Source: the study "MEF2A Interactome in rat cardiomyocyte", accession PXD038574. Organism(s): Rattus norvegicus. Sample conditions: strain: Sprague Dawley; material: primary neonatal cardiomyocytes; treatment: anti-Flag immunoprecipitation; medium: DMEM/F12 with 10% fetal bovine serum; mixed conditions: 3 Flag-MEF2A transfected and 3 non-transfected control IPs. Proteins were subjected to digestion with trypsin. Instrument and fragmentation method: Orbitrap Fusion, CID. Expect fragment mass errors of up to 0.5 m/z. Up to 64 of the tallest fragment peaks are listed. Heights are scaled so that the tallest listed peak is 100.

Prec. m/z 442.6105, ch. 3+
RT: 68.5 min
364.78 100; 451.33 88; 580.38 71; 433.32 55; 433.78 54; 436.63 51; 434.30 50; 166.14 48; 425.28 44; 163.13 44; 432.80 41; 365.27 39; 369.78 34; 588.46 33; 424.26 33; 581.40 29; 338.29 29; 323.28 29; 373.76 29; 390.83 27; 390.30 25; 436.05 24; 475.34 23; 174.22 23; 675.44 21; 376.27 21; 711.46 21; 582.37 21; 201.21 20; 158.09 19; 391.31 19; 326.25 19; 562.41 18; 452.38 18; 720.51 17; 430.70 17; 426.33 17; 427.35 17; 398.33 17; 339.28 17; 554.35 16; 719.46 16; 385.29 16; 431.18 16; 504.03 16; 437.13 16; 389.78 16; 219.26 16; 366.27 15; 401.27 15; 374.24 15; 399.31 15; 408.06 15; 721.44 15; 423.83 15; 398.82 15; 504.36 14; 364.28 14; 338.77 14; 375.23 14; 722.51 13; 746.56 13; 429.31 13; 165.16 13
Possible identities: {"[+304.2054]-AVLSAEK[+304.2054]": "99%"}
Molecular formula: C45[13C]14H104N14[15N]2O17 | Calculated mass: 1324.8176 Da | Share of listed intensity explained: 38% | Backbone bonds with an ion: 6 of 6 | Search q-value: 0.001 | Stretches of unproven order: none
Annotation:
338.29,b4++
364.78,b5-H2O++
369.78,y4++
373.76,b5++
376.27,b1
433.32,y1-H2O
436.63,parent-H2O+++
451.33,y1
452.38,y1 M+1
475.34,b2
562.41,y2-H2O
580.38,y2
581.40,y2 M+1
588.46,b3
675.44,b4
746.56,b5